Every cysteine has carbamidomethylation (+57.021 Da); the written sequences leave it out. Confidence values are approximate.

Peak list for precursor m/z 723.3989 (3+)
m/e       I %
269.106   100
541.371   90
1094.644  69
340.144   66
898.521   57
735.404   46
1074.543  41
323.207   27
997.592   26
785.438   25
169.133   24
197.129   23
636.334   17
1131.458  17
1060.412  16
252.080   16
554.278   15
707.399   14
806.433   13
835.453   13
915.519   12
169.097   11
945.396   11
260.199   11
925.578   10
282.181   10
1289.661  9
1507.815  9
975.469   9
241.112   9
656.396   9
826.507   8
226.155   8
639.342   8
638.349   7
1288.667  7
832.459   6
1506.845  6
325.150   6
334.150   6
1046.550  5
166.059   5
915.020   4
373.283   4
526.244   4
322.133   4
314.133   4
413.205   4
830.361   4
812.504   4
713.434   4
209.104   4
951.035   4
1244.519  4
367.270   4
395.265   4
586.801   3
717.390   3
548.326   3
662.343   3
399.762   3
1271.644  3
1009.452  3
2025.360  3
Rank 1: MHAPPKPTDVPVIEDPAILK
Est. probability: 0.99
Order taken from the database: M1-H2, P4-K6, P7-D9, P16-A17, L19-K20
Assignments: AP internal 169.097, VP-CO internal 169.133, VP internal 197.129, HA internal 209.104, PK internal 226.155, a2 241.112, y2 260.199, b2 269.106, PAI internal 282.181, PTD internal 314.133, b3-H2O 322.133, PPK internal 323.207, b3 340.144, y3 373.283, PAIL internal 395.265, PTDV internal 413.205, y5 541.371, PVIED internal 554.278, PPKPTD internal 636.334, PKPTDV internal 638.349, y6 656.396, b6 662.343, prec-H2O³⁺ 717.390, y7 785.438, y8 898.521, y17²⁺ 915.020, b9 975.469, y9 997.592, a10 1046.550, b10 1074.543, y10 1094.644, y14 1506.845

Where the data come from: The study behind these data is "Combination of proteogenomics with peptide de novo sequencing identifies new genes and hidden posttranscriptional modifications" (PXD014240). Derived from Sordaria macrospora. Recorded for this sample: strain: R19027 (wild type); genotype: wild type; genome: PRJNA391581; material: mycelium; time: 7 days; medium: BMM liquid medium; method: trypsin digestion, pH 8. Proteolytic enzyme: trypsin.